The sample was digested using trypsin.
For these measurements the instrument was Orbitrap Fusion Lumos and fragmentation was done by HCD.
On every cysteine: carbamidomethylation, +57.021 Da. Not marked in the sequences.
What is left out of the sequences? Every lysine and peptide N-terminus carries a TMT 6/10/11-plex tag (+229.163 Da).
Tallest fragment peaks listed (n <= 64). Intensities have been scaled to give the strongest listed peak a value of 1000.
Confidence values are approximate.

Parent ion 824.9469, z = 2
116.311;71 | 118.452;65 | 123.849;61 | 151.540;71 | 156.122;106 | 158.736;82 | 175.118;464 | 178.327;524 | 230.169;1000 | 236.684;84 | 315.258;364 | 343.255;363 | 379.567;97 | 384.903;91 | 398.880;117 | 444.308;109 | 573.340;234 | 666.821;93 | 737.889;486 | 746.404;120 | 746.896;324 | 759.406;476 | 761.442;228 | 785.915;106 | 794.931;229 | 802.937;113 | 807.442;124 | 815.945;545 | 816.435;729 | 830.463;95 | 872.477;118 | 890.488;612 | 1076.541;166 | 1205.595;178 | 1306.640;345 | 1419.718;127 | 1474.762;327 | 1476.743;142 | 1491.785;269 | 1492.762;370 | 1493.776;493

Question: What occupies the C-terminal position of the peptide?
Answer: Arginine, written R.

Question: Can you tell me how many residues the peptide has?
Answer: It has 10 residues.

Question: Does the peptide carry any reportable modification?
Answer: No modification to report.

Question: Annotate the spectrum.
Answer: 175.118 -> y1, 230.169 -> whole tag, 315.258 -> a1, 343.255 -> b1, 444.308 -> b2, 573.340 -> b3, 737.889 -> b9^2, 759.406 -> b5, 761.442 -> y4, 815.945 -> precursor-H2O^2, 816.435 -> precursor-NH3^2, 872.477 -> y5-H2O, 890.488 -> y5, 1076.541 -> y7, 1205.595 -> y8, 1306.640 -> y9, 1474.762 -> b9

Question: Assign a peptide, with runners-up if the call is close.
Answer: ITEADEKNDR (very strong)

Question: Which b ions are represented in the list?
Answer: b1, b2, b3, b5 and b9.

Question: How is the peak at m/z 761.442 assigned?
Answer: m/z: 761.442 | Ion: y4 | Description: the last 4 residues (KNDR), charge 1+